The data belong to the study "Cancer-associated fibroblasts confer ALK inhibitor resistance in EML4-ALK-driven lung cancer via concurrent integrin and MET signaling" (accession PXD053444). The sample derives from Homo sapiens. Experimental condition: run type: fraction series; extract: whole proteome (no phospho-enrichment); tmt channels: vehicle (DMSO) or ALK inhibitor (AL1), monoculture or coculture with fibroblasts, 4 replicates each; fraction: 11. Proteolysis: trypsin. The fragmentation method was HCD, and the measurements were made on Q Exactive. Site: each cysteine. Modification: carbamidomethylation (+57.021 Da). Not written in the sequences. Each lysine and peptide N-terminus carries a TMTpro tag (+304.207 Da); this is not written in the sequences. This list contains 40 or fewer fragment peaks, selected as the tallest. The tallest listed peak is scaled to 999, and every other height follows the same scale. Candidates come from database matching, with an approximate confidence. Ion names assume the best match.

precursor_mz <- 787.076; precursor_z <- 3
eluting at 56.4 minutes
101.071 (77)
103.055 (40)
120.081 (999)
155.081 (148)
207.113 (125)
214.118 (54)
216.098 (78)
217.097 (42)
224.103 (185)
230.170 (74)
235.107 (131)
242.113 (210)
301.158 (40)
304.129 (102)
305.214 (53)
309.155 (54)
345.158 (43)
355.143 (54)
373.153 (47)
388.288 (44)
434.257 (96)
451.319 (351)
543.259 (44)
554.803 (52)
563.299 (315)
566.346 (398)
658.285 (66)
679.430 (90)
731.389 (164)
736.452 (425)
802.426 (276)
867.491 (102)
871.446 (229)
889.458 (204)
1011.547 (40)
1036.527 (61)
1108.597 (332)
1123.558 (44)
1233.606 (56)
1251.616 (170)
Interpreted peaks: 101.071 = Imm-Q, 120.081 = Imm-F, 155.081 = int(PG), 207.113 = int(SF-CO), 216.098 = int(SQ), 217.097 = int(SF-H2O), 224.103 = int(PGS-H2O), 235.107 = int(SF), 242.113 = int(PGS), 305.214 = whole tag, 373.153 = int(PGSM), 434.257 = b1+, 451.319 = y1+, 543.259 = int(PGSMGL), 554.803 = y8++, 563.299 = b2+, 566.346 = y2+, 679.430 = y3+, 731.389 = b4+, 736.452 = y4+, 802.426 = b5+, 867.491 = y5+, 871.446 = b6-H2O+, 889.458 = b6+, 1011.547 = y7+, 1036.527 = b7+, 1108.597 = y8+, 1123.558 = b8+, 1233.606 = b9-H2O+, 1251.616 = b9+
Top candidate: EEPAASFSQPGSMGLDK [very high, 99%]
PTMs: only the fixed ones
Molecular formula: C90[13C]14H165N21[15N]4O34S
Monoisotopic mass: 2358.2023 Da
Precursor neutral mass: 2358.206 Da
Specificity: one end was not made by the enzyme